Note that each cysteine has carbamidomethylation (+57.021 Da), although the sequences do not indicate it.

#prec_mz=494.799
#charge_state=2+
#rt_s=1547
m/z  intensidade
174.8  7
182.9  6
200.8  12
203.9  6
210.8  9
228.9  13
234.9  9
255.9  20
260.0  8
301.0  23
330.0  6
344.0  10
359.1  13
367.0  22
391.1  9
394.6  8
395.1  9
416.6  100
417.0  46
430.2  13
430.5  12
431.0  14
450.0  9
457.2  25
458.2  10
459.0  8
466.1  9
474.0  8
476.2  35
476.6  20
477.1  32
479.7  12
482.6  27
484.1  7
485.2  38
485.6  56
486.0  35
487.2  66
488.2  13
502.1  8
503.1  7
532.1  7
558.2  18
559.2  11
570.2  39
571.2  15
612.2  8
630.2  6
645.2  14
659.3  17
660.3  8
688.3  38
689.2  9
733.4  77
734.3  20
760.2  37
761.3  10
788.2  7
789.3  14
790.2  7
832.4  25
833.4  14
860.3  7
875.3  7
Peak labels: 203.9 = y2 | 255.9 = b3 | 301.0 = y3 | 391.1 = a4 | 416.6 = y7++ | 457.2 = y4 | 458.2 = y4 M+1 | 485.6 = p-H2O++ | 532.1 = b5 | 570.2 = y5 | 571.2 = y5 M+1 | 688.3 = b6 | 689.2 = b6 M+1 | 733.4 = y6 | 734.3 = y6 M+1 | 832.4 = y7 | 833.4 = y7 M+1
Interpretation: GVVYLRPGK, probability 99%
PTMs: none; Chemical formula: C46H77N13O11; Intensity explained: 40%; Measured neutral mass: 987.583 Da

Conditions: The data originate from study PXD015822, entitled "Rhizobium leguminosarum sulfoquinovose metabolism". The sample was taken from Rhizobium cf. leguminosarum. Conditions of this sample: material: whole cell lysate; treatment: sulfoquinovose. Digestion of the proteins employed trypsin. Run on LTQ Orbitrap Elite, fragmented with CID. Expect fragment mass errors of up to 0.5 m/z.